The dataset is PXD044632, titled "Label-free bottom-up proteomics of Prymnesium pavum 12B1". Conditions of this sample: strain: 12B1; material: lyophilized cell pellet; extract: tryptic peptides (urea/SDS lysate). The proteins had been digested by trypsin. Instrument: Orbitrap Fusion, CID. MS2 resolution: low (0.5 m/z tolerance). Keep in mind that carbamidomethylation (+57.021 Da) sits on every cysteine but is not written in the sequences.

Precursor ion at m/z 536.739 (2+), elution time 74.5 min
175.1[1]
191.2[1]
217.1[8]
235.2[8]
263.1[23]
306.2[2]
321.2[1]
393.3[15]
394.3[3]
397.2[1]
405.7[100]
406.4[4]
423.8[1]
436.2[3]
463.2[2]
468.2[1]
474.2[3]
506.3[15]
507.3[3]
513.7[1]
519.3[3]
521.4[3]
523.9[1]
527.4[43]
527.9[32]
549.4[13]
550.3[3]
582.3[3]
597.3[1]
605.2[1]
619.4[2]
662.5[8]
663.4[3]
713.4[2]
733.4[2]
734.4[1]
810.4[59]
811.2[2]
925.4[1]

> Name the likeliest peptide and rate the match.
{"FDPMNFSSK": "99%"}

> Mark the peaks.
y2-NH3 = 217.1 | a2 = 235.2 | b2 = 263.1 | y3 = 321.2 | y7^2 = 405.7 | b4-NH3 = 474.2 | precursor-H2O^2 = 527.4 | y5 = 582.3 | b5 = 605.2 | y6 = 713.4 | y7 = 810.4

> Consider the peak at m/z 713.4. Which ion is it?
Peak m/z 713.4 -> y6: the last 6 residues (MNFSSK), charge 1+.

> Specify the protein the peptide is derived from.
Uncharacterized protein (AB1Y20_020976, A0AB34JJ29), residues 156 to 164.

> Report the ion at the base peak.
m/z 405.7 represents y7^2, namely the last 7 residues (PMNFSSK), charge 2+.